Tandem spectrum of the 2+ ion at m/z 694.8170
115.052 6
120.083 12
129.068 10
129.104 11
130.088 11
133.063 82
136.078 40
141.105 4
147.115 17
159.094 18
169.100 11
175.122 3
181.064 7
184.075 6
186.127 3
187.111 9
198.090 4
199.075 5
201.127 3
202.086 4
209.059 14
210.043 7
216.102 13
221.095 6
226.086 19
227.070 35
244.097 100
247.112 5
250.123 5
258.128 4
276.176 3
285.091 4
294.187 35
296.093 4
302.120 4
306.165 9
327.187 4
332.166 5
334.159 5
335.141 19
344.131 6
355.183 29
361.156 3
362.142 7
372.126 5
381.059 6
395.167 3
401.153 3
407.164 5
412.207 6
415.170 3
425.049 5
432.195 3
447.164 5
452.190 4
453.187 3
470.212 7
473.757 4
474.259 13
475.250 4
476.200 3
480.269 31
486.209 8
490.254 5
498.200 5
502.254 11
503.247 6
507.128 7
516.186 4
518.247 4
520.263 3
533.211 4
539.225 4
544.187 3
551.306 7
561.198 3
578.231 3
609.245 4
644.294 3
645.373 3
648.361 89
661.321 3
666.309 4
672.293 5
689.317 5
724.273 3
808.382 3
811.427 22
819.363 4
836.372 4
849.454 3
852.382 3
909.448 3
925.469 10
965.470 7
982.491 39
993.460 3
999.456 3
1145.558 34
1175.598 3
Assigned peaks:
120.083  F immonium
129.104  y1-H2O
130.088  y1-NH3
136.078  Y immonium
141.105  int. PA-CO
147.115  y1
159.094  W immonium
169.100  int. PA
216.102  a2
221.095  int. YG
226.086  b2-H2O
227.070  b2-NH3
244.097  b2
258.128  int. AW
276.176  y2-H2O
294.187  y2
306.165  int. WF-CO
332.166  int. YPA
334.159  int. WF
335.141  int. YGN
355.183  int. PAW
407.164  b3
432.195  int. GNYP
447.164  b4-NH3
480.269  y3
502.254  int. PAWF
518.247  int. YPAW
551.306  y4
561.198  b5-NH3
578.231  b5
648.361  y5
724.273  b6-NH3
811.427  y6
925.469  y7
965.470  y8-NH3
982.491  y8
1145.558  y9
Sequence: DQYGNYPAWFK
Probability correct: 99%
Intensity explained: 64%; Bond coverage: 9 of 10; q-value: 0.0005; Protein's organism: Drosophila melanogaster; Neutral mass: 1387.619 Da; Residues the ladder does not order: D1-Q2

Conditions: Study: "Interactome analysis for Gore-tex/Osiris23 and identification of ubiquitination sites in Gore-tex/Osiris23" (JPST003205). Sample organism: Drosophila melanogaster. Recorded for this sample: strain: Schneider 2 (S2) cells; material: cultured cells; medium: Sf-900II serum-free medium. The peptides result from digestion with trypsin.